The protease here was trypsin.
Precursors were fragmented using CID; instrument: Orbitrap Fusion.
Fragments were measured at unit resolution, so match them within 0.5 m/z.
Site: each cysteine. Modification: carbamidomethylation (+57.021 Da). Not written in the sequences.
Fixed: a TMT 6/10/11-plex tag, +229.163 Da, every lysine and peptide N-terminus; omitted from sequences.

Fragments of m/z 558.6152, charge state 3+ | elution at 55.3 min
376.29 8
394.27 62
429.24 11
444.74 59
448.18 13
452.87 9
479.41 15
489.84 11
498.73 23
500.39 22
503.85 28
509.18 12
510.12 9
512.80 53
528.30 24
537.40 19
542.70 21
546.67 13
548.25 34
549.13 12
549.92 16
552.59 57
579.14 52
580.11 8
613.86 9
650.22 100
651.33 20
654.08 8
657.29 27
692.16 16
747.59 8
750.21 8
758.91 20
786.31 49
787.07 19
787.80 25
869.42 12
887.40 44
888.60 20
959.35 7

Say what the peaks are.
650.22 [y5]; 394.27 [y6^2]; 444.74 [y7^2]; 552.59 [p-H2O^3]; 512.80 [b7^2]; 579.14 [y4]; 786.31 [b5]; 887.40 [b6]; 548.25 [b8^2]; 503.85 [b7-H2O^2]; 657.29 [b4]; 528.30 [b3]; 651.33 [y5 13C]; 448.18 [y3]; 509.18 [y8^2]; 869.42 [b6-H2O]; 429.24 [b2]; 613.86 [b9^2]; 580.11 [y4 13C]; 750.21 [b11^2]

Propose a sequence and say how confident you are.
AQVEETHAMCLR (confidence 0.99)

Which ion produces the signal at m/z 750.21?
m/z 750.21 represents b11^2, namely the first 11 residues (AQVEETHAMCL), charge 2+.

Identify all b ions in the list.
b2, b3, b4, b5, b6, b7, b8, b9 and b11.

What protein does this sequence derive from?
UDP-glycosyltransferase TURAN (PAPYR_6104, A0ABQ8ULF1), residues 248 to 259.